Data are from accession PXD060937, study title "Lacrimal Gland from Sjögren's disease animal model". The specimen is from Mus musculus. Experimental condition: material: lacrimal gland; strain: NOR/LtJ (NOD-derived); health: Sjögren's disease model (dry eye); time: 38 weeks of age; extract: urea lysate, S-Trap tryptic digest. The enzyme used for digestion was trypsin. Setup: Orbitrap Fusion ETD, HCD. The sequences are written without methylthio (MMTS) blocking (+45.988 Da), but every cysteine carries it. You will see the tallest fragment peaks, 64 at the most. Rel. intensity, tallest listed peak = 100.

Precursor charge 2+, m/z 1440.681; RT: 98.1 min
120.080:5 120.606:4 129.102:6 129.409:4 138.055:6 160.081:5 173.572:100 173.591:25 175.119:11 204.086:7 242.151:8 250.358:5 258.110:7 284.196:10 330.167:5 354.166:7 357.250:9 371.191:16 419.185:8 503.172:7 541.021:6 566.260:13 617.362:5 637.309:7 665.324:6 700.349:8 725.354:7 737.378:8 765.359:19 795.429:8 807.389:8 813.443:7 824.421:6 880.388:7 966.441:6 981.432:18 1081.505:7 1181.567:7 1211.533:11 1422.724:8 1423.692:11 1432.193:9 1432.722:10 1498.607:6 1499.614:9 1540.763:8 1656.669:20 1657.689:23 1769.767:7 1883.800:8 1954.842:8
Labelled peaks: Imm-F at 120.080; y1 at 175.119; b2 at 242.151; internal LES at 330.167; b3-NH3 at 354.166; b3 at 371.191; y3 at 419.185; y4 at 566.260; b6 at 700.349; y6 at 765.359; b7-H2O at 795.429; b7 at 813.443; y7 at 880.388; y8 at 981.432; y10 at 1211.533; b14-NH3 at 1422.724; prec-NH3++ at 1432.193; y13 at 1498.607; y13 iso1 at 1499.614; y15 at 1656.669; y16 at 1769.767; y17 at 1883.800; y18 at 1954.842
Match: LQELESLIANLGTGDDMVTDQAFEDR, probability 99%
Explained intensity: 41%; Bonds covered: 16 of 25; Protein: Laminin subunit gamma-1 (Lamc1, P02468); Location: 1047-1072; Taxon: Mus musculus; Observed mass: 2879.347 Da; Stretches of unproven order: L1-Q2, L4-S6, G12-T13, G14-D16, M17-V18, Q21-A22, E24-D25